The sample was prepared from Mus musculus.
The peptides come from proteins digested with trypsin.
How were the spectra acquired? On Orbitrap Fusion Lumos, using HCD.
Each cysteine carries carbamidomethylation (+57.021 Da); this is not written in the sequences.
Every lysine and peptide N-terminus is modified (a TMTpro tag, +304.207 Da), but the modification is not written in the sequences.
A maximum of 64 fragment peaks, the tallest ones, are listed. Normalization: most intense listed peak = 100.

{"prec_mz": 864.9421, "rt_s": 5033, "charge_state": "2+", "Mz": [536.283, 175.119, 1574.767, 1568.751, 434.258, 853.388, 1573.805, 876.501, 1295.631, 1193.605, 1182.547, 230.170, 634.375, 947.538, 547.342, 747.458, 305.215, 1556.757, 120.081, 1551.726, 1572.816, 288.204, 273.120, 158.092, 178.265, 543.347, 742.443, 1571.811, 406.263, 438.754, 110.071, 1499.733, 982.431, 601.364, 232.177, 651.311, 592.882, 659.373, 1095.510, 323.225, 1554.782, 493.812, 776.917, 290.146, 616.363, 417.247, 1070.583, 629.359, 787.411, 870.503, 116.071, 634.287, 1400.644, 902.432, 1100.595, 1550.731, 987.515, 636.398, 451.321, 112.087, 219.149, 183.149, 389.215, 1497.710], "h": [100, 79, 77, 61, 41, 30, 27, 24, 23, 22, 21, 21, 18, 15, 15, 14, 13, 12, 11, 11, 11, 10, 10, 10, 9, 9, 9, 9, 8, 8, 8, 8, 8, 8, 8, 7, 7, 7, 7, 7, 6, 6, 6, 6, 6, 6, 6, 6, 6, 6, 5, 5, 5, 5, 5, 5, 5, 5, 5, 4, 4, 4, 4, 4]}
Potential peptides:
1. EISLEAMDFVDR - very strong, 99%
Mods: only the fixed ones
Calculated monoisotopic mass: 1727.8725 Da
Precursor mass error: -1.6 ppm
Explained intensity: 55%
Bond coverage: 11 of 11
Taxon: Mus musculus
Order not fixed by the main ion series: none
Ions assigned: immonium R-NH3 at 112.087, immonium F at 120.081, y1-NH3 at 158.092, y1 at 175.119, y2-NH3 at 273.120, y2 at 290.146, whole tag at 305.215, y3 at 389.215, a1 at 406.263, b1 at 434.258, y4 at 536.283, b2 at 547.342, b3-H2O at 616.363, y5-NH3 at 634.287, b3 at 634.375, y5 at 651.311, b4 at 747.458, y7 at 853.388, b5 at 876.501, b6 at 947.538, y8 at 982.431, y9 at 1095.510, y10 at 1182.547, b8 at 1193.605, y11 at 1295.631, b11 at 1554.782